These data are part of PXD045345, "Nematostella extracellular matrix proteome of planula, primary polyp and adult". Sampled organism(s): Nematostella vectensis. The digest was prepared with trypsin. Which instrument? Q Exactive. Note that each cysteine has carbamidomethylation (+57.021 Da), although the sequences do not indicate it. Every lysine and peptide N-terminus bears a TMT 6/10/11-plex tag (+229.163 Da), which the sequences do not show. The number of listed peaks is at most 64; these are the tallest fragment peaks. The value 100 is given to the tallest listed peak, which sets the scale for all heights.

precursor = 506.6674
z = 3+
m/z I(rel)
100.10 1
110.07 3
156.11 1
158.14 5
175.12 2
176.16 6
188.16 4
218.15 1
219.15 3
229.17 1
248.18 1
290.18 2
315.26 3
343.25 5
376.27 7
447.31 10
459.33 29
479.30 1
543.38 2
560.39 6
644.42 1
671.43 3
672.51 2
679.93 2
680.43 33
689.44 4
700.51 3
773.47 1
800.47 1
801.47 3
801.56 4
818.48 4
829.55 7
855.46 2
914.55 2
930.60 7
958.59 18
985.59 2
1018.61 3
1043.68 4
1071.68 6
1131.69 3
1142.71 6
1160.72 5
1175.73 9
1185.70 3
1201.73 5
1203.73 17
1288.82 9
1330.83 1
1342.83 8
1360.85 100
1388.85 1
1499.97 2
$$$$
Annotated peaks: 376.27 is y1, 447.31 is y2, 560.39 is y3, 689.44 is y4, 818.48 is y5, 1175.73 is y6, 343.25 is b1, 700.51 is b2, 829.55 is b3, 958.59 is b4, 1071.68 is b5, 1142.71 is b6, 671.43 is y4-H2O, 800.47 is y5-H2O, 315.26 is a1, 672.51 is a2, 801.56 is a3, 930.60 is a4, 1043.68 is a5
ID: LKEEIAK (confidence 0.90) / IKEELAK (confidence 0.05)
Mass alone cannot separate the I and L versions.
Formula: C61[13C]12H127N12[15N]3O18
Precursor neutral mass: 1516.980 Da
Order not fixed by the main ion series: none